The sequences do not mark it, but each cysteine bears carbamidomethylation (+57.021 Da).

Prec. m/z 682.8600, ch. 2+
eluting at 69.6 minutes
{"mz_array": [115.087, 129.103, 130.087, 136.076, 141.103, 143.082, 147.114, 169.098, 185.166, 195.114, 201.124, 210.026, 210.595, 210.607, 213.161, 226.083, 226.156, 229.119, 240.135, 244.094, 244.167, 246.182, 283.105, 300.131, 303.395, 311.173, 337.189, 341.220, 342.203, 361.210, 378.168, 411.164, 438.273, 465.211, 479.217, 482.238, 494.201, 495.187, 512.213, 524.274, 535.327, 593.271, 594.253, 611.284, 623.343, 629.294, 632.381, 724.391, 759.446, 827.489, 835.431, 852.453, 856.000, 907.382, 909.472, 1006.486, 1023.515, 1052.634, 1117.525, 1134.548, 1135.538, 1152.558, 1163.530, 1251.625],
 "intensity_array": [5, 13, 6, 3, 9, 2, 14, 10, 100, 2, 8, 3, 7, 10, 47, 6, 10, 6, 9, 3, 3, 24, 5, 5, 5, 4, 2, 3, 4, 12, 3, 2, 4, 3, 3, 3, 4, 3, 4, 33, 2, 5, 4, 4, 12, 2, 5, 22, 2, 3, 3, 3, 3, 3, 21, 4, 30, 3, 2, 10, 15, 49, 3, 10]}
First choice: IVENGQTVYDVK (confidence 0.99)
Mods: none
Formula: C60H97N15O21
Monoisotopic mass: 1363.6983 Da
Intensity explained: 75%
Bond coverage: 11 of 11
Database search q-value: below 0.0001
Precursor neutral mass: 1363.705 Da
Order taken from the database: none
Peak identities:
129.103	y1-H2O
130.087	y1-NH3
136.076	immonium Y
147.114	y1
185.166	a2
201.124	internal-TV
213.161	b2
226.083	internal-EN-H2O
229.119	internal-VE
244.094	internal-EN
246.182	y2
300.131	internal-NGQ
342.203	b3
361.210	y3
378.168	internal-VYD
479.217	internal-TVYD
524.274	y4
623.343	y5
724.391	y6
835.431	y7-NH3
852.453	y7
909.472	y8
1006.486	y9-NH3
1023.515	y9
1134.548	y10-H2O
1135.538	y10-NH3
1152.558	y10
1251.625	y11
Probably co-isolated: AAPAPAAAPKPAPPPPAAGAPKPPPPPPPK (4+), giving b2 143.082, b3 240.135, y2 244.167, b4 311.173, y3 341.220, y4 438.273, y5 535.327, y6 632.381

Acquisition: Taxonomy: Drosophila melanogaster. Protease: trypsin. The fragments were produced by HCD.